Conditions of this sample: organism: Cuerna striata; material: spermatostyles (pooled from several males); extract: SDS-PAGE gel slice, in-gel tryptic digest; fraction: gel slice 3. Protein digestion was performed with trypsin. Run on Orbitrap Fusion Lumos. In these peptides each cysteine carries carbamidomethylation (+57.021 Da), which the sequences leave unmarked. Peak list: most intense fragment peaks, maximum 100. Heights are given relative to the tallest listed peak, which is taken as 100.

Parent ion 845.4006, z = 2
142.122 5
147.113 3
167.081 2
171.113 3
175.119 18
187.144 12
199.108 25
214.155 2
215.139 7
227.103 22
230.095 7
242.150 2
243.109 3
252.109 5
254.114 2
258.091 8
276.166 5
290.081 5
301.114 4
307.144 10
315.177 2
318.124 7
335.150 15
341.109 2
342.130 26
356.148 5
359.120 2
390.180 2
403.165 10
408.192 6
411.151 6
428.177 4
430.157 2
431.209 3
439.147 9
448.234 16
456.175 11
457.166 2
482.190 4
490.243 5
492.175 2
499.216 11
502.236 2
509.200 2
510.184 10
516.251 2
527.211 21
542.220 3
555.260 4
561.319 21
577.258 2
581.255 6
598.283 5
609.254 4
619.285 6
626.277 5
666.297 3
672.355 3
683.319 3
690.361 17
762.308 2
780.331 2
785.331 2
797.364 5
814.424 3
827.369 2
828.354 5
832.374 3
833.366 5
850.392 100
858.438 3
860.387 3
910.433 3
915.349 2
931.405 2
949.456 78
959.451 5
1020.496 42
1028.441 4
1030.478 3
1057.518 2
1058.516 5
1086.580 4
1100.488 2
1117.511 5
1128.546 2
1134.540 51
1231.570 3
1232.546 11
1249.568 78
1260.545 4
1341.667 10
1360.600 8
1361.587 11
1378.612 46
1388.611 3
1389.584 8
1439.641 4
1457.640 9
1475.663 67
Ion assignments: y1 +R at 175.119 | y2 +C at 335.150 | y3 +I at 448.234 | y4 +L at 561.319 | y5 +E at 690.361 | y6 +C at 850.392 | y7 +V at 949.456 | y8 +A at 1020.496 | y9 +N at 1134.540 | y10 +D at 1249.568 | y11 +E at 1378.612 | y12 +P at 1475.663 | b2 +IT at 215.139 | y2-NH3 at 318.124 | y3-NH3 at 431.209 | y5-H2O at 672.355 | y6-H2O at 832.374 | y6-NH3 at 833.366 | y8-NH3++ at 502.236 | y9-NH3 at 1117.511 | y10-NH3 at 1232.546 | y11-H2O at 1360.600 | y11-NH3 at 1361.587 | y12-H2O at 1457.640 | a2 at 187.144 | int(AV) at 171.113 | int(TP) at 199.108 | int(PE) at 227.103 | int(CE) at 290.081 | int(DNA) at 301.114 | int(EDN-H2O) at 341.109 | int(PED) at 342.130 | int(EDN) at 359.120 | int(CEL) at 403.165 | int(EDNA) at 430.157 | int(PEDN) at 456.175 | int(CELI) at 516.251 | int(PEDNA) at 527.211 | int(PEDNAV) at 626.277
Candidates:
- ITPEDNAVCELICR, 99%
Chemical formula: C69H116N20O25S2
Theoretical neutral mass: 1688.7862 Da
Precursor error: +0.3 ppm
Explained intensity: 75%
Bonds covered: 12 of 13
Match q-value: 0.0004
Measured neutral mass: 1688.787 Da
Peptide ends: one end was not made by the enzyme